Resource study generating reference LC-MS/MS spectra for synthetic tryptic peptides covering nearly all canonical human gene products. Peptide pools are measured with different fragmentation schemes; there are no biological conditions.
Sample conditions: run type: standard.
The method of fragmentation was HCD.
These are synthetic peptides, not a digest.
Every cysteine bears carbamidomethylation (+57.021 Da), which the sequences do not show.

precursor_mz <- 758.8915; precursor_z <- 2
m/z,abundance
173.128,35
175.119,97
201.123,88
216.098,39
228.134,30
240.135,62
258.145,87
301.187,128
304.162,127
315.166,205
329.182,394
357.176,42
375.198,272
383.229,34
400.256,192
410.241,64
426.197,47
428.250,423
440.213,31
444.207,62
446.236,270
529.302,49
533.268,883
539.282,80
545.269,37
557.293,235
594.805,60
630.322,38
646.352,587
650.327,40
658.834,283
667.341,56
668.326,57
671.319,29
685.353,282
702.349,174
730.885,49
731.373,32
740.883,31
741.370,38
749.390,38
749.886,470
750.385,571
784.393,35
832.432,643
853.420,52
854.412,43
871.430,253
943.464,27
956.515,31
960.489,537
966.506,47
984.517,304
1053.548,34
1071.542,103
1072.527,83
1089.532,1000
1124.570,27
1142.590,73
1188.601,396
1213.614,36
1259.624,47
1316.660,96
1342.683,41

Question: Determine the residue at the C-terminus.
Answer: That is arginine (R).

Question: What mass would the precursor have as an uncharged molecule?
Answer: 1515.768 Da = 2 × (m/z − 1.00728).

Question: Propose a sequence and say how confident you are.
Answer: LSGAVEQWLSAAER, 99%

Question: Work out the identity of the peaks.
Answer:
173.13 → a2
175.12 → y1
201.12 → b2
216.10 → int. SGA
228.13 → int. GAV
240.14 → b3-H2O
258.15 → b3
301.19 → a4
304.16 → y2
315.17 → int. SGAV
329.18 → b4
357.18 → int. VEQ
375.20 → y3
400.26 → a5
410.24 → b5-H2O
428.25 → b5
446.24 → y4
529.30 → a6
533.27 → y5
539.28 → b6-H2O
545.27 → y9++
557.29 → b6
594.81 → y10++
630.32 → y11++
646.35 → y6
658.83 → y12++
667.34 → b7-H2O
668.33 → b7-NH3
685.35 → b7
702.35 → y13++
749.89 → precursor-H2O++
750.39 → precursor-NH3++
832.43 → y7
853.42 → b8-H2O
854.41 → b8-NH3
871.43 → b8
943.46 → y8-NH3
956.52 → a9
960.49 → y8
966.51 → b9-H2O
984.52 → b9
1071.54 → b10
1089.53 → y9
1124.57 → b11-H2O
1142.59 → b11
1188.60 → y10
1213.61 → b12
1316.66 → y12

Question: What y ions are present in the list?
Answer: y1, y2, y3, y4, y5, y6, y7, y8, y9, y10, y11, y12 and y13.

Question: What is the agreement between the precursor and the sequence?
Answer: By calculation the m/z is 758.8914, which means an error of +0.2 ppm.